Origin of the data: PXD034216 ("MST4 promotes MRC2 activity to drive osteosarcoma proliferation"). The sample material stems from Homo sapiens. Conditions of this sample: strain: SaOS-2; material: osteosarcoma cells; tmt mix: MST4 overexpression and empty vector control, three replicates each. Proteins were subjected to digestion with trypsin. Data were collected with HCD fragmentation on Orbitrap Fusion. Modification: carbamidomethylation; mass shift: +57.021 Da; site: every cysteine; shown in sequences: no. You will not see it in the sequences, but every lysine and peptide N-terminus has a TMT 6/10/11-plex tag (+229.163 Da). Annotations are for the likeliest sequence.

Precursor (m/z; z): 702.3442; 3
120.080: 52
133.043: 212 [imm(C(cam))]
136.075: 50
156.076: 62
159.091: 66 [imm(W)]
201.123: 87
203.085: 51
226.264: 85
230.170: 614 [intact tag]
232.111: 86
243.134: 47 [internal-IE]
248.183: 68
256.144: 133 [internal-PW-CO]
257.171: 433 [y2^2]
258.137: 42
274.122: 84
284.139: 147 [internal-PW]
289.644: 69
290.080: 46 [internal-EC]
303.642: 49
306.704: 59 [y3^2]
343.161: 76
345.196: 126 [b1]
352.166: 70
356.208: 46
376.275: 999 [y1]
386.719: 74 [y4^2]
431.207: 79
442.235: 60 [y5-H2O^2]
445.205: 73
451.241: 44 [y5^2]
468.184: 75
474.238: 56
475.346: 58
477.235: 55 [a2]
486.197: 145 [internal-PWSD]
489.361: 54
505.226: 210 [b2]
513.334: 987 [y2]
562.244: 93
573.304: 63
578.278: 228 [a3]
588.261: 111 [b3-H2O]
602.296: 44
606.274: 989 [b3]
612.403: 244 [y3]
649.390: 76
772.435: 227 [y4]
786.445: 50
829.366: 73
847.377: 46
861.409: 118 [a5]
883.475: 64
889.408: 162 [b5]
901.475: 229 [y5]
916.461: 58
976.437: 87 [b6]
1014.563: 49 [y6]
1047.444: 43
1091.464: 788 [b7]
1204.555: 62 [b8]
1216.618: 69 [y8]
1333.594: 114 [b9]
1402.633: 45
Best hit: DCTPWSDIECVHK
Match probability: 0.99
Molecular formula: C85[13C]8H143N21[15N]2O28S2
Calculated monoisotopic mass: 2104.0123 Da
Precursor mass error: -0.7 ppm
Intensity explained: 80%
Backbone bonds with an ion: 11 of 12
Observed mass: 2104.011 Da